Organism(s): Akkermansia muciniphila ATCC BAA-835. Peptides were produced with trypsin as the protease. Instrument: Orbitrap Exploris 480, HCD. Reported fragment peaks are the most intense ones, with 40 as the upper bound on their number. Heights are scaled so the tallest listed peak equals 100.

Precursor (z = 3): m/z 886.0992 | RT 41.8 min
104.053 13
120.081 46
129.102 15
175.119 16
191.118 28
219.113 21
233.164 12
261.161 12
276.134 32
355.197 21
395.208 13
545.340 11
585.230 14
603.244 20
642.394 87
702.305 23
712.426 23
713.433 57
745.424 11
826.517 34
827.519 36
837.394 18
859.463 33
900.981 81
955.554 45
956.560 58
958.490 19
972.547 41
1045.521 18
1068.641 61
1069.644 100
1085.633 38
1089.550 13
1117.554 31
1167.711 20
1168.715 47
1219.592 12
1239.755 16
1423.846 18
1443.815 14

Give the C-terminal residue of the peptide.
That is arginine (R).

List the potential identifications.
AFGFGSC[+71.0371]DPMEGSTIIINAEKLER
Confidence: very likely, 90%

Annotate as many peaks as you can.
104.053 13 M immonium
120.081 46 F immonium
129.102 15 ?
175.119 16 y1
191.118 28 a2
219.113 21 b2
233.164 12 ?
261.161 12 ?
276.134 32 b3
355.197 21 ?
395.208 13 ?
545.340 11 y4
585.230 14 ?
603.244 20 int(PMEGST)
642.394 87 ?
702.305 23 ?
712.426 23 ?
713.433 57 ?
745.424 11 y6
826.517 34 ?
827.519 36 ?
837.394 18 ?
859.463 33 y7
900.981 81 y16 2+
955.554 45 ?
956.560 58 ?
958.490 19 y17 2+
972.547 41 y8
1045.521 18 y18 2+
1068.641 61 ?
1069.644 100 ?
1085.633 38 y9
1089.550 13 ?
1117.554 31 y20 2+
1167.711 20 ?
1168.715 47 ?
1219.592 12 y22 2+
1239.755 16 ?
1423.846 18 ?
1443.815 14 y13